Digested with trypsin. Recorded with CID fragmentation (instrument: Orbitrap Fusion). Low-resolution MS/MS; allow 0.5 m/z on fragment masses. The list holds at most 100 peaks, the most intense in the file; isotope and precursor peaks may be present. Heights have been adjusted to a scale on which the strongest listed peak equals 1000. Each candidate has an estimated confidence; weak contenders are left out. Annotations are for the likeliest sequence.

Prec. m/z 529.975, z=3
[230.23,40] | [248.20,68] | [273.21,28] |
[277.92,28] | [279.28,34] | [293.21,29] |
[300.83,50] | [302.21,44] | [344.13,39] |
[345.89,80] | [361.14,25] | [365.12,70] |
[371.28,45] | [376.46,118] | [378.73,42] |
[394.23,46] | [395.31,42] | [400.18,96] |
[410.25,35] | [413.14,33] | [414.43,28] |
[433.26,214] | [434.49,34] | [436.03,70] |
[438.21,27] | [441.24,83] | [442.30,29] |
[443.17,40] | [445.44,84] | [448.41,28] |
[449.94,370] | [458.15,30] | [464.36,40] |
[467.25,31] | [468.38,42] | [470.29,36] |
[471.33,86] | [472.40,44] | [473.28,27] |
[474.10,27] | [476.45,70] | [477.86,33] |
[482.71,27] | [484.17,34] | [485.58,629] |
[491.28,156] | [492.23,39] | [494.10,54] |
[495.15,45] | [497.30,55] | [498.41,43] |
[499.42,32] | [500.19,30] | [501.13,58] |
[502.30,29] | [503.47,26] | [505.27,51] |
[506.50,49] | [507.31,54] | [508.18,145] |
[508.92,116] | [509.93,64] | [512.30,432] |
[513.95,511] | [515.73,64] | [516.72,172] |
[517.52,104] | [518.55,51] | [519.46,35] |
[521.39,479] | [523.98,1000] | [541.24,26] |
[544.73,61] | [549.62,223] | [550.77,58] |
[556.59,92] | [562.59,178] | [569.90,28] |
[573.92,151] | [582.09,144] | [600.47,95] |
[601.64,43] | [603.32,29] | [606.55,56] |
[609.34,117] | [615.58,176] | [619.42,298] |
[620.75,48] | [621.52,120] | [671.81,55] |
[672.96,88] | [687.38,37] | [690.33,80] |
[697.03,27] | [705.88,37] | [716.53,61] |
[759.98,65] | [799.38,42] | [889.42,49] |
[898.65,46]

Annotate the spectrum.
523.98 prec-H2O³⁺ | 485.58 b8²⁺ | 513.95 b9²⁺ | 449.94 b7²⁺ | 619.42 y4 | 549.62 b10²⁺ | 562.59 y3 | 491.28 y2 | 376.46 y1 | 609.34 y10²⁺ | 345.89 y5²⁺ | 898.65 b7 | 492.23 y2+i

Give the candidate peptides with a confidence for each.
(tmt)-AAGEK(ac)AVAGADK(tmt) (prob. 0.99)

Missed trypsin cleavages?
Missed cleavages: none.

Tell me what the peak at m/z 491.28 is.
Ion: y2. m/z: 491.28. Corresponds to the last 2 residues (DK), charge 1+.

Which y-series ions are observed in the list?
y1, y2, y3, y4, y5 and y10.